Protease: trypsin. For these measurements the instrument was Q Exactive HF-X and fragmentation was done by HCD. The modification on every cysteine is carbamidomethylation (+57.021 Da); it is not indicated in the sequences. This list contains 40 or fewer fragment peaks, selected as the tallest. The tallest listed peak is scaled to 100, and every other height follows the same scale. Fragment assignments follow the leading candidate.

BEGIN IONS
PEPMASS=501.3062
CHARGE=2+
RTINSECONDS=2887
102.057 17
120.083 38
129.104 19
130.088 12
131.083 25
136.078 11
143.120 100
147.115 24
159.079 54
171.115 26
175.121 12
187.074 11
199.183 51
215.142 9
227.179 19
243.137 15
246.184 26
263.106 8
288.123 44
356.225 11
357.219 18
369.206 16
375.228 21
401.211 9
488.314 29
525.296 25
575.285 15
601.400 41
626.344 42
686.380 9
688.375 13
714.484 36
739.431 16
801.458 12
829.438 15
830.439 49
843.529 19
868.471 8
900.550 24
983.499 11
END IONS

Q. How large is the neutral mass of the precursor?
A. It is 1000.598 Da, since (m/z − 1.00728) × 2 gives that value.

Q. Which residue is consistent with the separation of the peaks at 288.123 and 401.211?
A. Peak-to-peak difference 113.088; matches leucine or isoleucine (L/I), residue mass 113.084.

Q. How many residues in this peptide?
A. 9 amino acid residues.

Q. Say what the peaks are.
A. 147.115 (y(1)) | 246.184 (y(2)) | 375.228 (y(3)) | 488.314 (y(4)) | 601.400 (y(5)) | 714.484 (y(6)) | 843.529 (y(7)) | 900.550 (y(8)) | 159.079 (b(2)) | 288.123 (b(3)) | 401.211 (b(4)) | 129.104 (y(1)-H2O) | 130.088 (y(1)-NH3) | 357.219 (y(3)-H2O) | 131.083 (a(2)) | 356.225 (internal ELL) | 102.057 (immonium E)

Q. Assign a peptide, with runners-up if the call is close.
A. TGELLIEVK
Posterior probability: 0.99
Another precursor seems to contribute: IIGSFDEITGVGHR, charge 3, m/z 500.94; its peaks: 175.121 (y(1)) | 227.179 (b(2)) | 369.206 (y(3)) | 525.296 (y(5)) | 626.344 (y(6)) | 739.431 (y(7)) | 868.471 (y(8)) | 983.499 (y(9))